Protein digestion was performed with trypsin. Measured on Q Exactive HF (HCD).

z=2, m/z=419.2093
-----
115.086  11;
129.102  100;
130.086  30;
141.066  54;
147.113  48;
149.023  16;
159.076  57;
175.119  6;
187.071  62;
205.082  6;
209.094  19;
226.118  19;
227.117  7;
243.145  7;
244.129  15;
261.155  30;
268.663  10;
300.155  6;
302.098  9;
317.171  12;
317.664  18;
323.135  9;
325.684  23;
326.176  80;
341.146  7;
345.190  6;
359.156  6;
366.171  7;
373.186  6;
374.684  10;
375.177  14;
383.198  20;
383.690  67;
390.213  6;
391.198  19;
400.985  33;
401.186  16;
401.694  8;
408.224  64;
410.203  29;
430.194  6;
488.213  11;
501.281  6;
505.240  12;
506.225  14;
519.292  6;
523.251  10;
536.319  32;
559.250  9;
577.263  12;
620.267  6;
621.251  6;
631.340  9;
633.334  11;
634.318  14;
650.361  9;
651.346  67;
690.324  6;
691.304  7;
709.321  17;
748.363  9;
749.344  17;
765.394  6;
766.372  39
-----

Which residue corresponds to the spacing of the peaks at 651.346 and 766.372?
The spacing of 115.026 matches aspartate (D), whose residue mass is 115.027.

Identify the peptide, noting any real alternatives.
* ADN[+0.9840]KFNK (secure)

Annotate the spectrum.
129.102 is y1-H2O, 130.086 is y1-NH3, 147.113 is y1, 159.076 is a2, 187.071 is b2, 243.145 is y2-H2O, 244.129 is y2-NH3, 261.155 is y2, 268.663 is y4++, 302.098 is b3, 317.664 is y5-NH3++, 326.176 is y5++, 359.156 is int DN[+0.9840]K, 374.684 is y6-H2O++, 375.177 is y6-NH3++, 383.690 is y6++, 390.213 is y3-H2O, 391.198 is y3-NH3, 408.224 is y3, 410.203 is p-H2O++, 430.194 is b4, 505.240 is int N[+0.9840]KFN, 506.225 is int DN[+0.9840]KF, 519.292 is y4-NH3, 536.319 is y4, 559.250 is b5-H2O, 577.263 is b5, 634.318 is y5-NH3, 651.346 is y5, 691.304 is b6, 748.363 is y6-H2O, 749.344 is y6-NH3, 766.372 is y6